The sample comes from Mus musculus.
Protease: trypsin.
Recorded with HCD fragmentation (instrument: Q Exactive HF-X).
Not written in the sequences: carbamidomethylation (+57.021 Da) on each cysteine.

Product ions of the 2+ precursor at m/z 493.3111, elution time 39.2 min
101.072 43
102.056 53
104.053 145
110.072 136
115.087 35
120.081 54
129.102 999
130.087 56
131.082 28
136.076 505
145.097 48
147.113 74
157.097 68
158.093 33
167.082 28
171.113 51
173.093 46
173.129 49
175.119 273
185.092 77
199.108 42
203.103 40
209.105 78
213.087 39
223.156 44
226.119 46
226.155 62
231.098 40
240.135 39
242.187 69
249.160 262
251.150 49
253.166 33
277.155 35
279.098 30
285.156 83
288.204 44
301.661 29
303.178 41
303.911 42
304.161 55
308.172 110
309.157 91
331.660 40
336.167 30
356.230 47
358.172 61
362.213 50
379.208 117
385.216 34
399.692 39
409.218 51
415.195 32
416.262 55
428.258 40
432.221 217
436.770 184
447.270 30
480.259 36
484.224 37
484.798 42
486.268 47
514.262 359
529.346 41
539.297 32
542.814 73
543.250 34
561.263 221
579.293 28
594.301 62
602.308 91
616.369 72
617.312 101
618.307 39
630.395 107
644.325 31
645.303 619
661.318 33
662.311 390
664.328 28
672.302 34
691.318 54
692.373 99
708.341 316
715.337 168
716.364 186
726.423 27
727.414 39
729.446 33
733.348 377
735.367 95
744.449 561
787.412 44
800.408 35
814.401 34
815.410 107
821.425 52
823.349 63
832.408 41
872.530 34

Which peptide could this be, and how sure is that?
{"IKNTILQR": 0.99}

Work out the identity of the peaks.
m/z 175.12: y1
m/z 436.77: y7++
m/z 630.40: y5
m/z 242.19: b2
m/z 416.26: y3
m/z 356.23: b3
m/z 101.07: immonium Q
m/z 484.80: prec-NH3++
m/z 529.35: y4
m/z 303.18: y2
m/z 428.26: y7-NH3++
m/z 727.41: y6-NH3
m/z 872.53: y7
m/z 158.09: y1-NH3
m/z 726.42: y6-H2O

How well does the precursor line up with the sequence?
Using the theoretical m/z of 493.3113, one obtains an error of -0.4 ppm.

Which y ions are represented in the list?
y1, y2, y3, y4, y5 and y7.

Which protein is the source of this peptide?
Trifunctional purine biosynthetic protein adenosine-3 (Gart, Q64737), residues 250 to 257.